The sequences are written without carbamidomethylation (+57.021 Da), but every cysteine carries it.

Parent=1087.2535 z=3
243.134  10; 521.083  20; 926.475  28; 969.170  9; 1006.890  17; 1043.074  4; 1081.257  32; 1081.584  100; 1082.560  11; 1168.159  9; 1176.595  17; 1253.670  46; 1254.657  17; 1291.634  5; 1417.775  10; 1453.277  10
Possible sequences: {"EIIAGNGVGPNKDHVLLKLDHLGEEVLHSR": "about even"}
Neutral mass: 3258.739 Da
Explained peaks:
243.134	b2
926.475	y8
1081.257	precursor-H2O(3+)
1081.584	precursor-NH3(3+)
1176.595	y10
1253.670	y22(2+)
1291.634	y11

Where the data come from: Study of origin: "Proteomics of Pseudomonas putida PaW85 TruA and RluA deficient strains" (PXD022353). The sample was sourced from Pseudomonas putida KT2440. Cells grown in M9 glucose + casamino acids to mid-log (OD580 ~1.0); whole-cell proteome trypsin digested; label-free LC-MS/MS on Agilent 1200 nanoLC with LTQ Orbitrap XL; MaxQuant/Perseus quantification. Sample conditions: strain: PaW85 (KT2440 isogenic); material: whole cells; genotype: truA deletion; medium: M9 glucose + casamino acids; time: mid-log phase. Proteolytic enzyme: trypsin. Instrument for these spectra: LTQ Orbitrap XL.